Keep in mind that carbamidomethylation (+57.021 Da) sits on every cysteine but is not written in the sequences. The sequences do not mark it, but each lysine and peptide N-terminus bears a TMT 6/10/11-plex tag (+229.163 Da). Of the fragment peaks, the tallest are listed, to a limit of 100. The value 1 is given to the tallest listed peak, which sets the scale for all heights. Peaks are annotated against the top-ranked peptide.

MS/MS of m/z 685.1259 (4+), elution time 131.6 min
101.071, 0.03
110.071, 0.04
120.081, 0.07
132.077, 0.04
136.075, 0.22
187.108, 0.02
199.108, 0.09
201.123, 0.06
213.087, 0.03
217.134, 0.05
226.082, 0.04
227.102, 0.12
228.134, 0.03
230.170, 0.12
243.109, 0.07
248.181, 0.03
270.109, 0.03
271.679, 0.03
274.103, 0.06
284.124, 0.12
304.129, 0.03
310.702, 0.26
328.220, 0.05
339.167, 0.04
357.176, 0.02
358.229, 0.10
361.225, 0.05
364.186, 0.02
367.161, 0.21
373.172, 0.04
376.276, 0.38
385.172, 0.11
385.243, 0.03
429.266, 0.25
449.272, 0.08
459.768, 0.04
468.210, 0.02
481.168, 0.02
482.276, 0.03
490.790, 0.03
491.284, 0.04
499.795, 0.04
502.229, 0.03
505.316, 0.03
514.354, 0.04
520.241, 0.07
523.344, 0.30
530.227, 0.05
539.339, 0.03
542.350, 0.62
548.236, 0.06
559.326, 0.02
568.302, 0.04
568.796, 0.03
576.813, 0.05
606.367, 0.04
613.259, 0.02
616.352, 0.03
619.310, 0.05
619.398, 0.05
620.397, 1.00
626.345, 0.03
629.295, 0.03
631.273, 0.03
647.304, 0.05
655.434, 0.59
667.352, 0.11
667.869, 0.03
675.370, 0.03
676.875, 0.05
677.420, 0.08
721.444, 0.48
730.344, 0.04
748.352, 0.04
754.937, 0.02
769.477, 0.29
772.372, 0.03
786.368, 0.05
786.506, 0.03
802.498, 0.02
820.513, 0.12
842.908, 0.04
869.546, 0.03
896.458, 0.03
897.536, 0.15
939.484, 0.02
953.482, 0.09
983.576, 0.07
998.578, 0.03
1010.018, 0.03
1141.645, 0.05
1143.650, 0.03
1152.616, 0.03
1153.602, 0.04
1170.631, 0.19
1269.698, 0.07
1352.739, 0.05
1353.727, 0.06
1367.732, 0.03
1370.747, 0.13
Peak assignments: {"y1 +K": 376.276, "y2 +F": 523.344, "y3 +P": 620.397, "y3^2+": 310.702, "y4 +T": 721.444, "y4^2+": 361.225, "y5 +V": 820.513, "y6 +Y": 983.576, "y8 +GT": 1141.645, "y10 +PE": 1367.732, "b1 +Q": 358.229, "b2 +A": 429.266, "b3 +L": 542.350, "b4 +L": 655.434, "b5 +N": 769.477, "b6 +Q": 897.536, "b7 +T": 998.578, "b9 +GD": 1170.631, "b10 +V": 1269.698, "b11 +T": 1370.747, "y5-H2O": 802.498, "y10-H2O^2+": 675.370, "b9-H2O": 1152.616, "b9-NH3": 1153.602, "b11-H2O": 1352.739, "b11-NH3": 1353.727, "a3": 514.354, "a6": 869.546, "internal-TP": 199.108, "internal-VT": 201.123, "internal-PE": 227.102, "internal-LN": 228.134, "internal-NQ": 243.109, "internal-TGD": 274.103, "internal-PEG": 284.124, "internal-TYV": 364.186, "internal-TGDV": 373.172, "internal-TPEG": 385.172, "internal-PEGTY": 548.236, "internal-PEGTYV": 647.304, "immonium Q": 101.071, "immonium F": 120.081, "immonium Y": 136.075, "tag ion": 230.170}
Call: QALLNQTGDVTPEGTYVTPFK
How sure: 99%
Modified residues: only the fixed ones | Chemical formula: C118[13C]8H199N27[15N]2O38 | Share of listed intensity explained: 74% | Bonds covered: 17 of 20 | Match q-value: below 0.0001 | From protein: Acyl-coenzyme A oxidase (ACOX3, A0ABI7Z2U2) | Neutral mass: 2736.474 Da

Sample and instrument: The origin of the sample is Felis catus. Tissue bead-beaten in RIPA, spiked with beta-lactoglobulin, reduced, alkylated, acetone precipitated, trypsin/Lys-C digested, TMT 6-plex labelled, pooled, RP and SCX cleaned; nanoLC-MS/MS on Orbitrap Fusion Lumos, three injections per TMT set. The sample: material: kidney medulla. The proteins were cleaved with trypsin. The mass spectrometer was Orbitrap Fusion Lumos.